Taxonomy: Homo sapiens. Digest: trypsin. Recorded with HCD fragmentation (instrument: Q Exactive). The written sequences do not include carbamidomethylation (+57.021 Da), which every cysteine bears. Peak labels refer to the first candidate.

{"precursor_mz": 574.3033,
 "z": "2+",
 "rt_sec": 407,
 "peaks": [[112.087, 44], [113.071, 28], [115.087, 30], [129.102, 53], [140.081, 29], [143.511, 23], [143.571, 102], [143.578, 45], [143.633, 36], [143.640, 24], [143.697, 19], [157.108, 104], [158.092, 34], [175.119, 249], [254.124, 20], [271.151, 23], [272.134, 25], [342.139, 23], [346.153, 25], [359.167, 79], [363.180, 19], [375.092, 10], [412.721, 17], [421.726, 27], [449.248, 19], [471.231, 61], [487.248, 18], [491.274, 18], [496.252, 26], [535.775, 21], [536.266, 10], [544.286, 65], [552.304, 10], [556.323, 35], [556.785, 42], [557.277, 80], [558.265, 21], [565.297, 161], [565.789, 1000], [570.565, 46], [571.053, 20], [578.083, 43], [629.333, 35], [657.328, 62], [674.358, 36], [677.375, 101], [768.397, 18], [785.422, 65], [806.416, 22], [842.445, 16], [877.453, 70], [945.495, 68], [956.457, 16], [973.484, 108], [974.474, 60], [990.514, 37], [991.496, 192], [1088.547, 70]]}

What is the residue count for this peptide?
10 amino acid residues.

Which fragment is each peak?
{"y1 +R": 175.12, "y3 +GM": 363.18, "y4 +K": 491.27, "y6 +SV": 677.38, "y7 +E": 806.42, "y8 +A": 877.45, "y9 +N": 991.50, "y9++": 496.25, "b2 +RN": 271.15, "b4 +AE": 471.23, "b5 +S": 558.27, "b6 +V": 657.33, "b7 +K": 785.42, "b8 +G": 842.45, "b8++": 421.73, "b9 +M": 973.48, "b9++": 487.25, "y1-H2O": 157.11, "y1-NH3": 158.09, "y3-NH3": 346.15, "y9-NH3": 974.47, "b2-NH3": 254.12, "b7-NH3": 768.40, "b8-H2O++": 412.72, "b9-NH3": 956.46, "a6": 629.33, "a9": 945.50, "parent-H2O++": 565.30, "parent-NH3++": 565.79, "imm R-NH3": 112.09}

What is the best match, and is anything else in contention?
RNAESVKGMR - confident, 99%

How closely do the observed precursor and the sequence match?
Expected m/z 574.3037; deviation -0.6 ppm.

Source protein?
Myosin-6 (MYH6, P13533), residues 1834 to 1843 (not unique: other genes encoding it, 1).

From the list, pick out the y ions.
y1, y3, y4, y6, y7, y8 and y9.

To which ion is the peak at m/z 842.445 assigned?
Identity of m/z 842.445: b8 - the first 8 residues (RNAESVKG), charge 1+.